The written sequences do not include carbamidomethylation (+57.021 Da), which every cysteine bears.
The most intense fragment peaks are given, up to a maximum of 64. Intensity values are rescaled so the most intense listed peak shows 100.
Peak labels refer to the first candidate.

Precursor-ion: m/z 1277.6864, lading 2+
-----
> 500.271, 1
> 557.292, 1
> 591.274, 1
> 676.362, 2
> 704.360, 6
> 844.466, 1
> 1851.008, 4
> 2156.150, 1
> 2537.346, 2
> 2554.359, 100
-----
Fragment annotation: 500.27 -> b5, 557.29 -> b6, 676.36 -> a7, 704.36 -> b7, 844.47 -> y8, 1851.01 -> y18, 2156.15 -> y21, 2554.36 -> precursor
Best hit: GVEITGFPEAQALGLQVFHAGTALK, low
Precursor neutral mass: 2553.358 Da

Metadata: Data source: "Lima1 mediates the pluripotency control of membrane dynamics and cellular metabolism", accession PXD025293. The analysed material came from Mus musculus. Proximity-biotinylated lysates (1 mg) digested with LysC/trypsin; biotinylated peptides enriched with anti-biotin antibody beads; C18 Stage tips; nanoElute C18 90 min gradient; timsTOF Pro positive mode PASEF. The sample: treatment: proximity-dependent biotinylation of Lima1 interactors; extract: anti-biotin antibody enrichment of biotinylated peptides. Protein cleavage by trypsin. Instrument for these spectra: timsTOF Pro. The peak lists were processed by MaxQuant, which moves fragments of known charge to their 1+ m/z.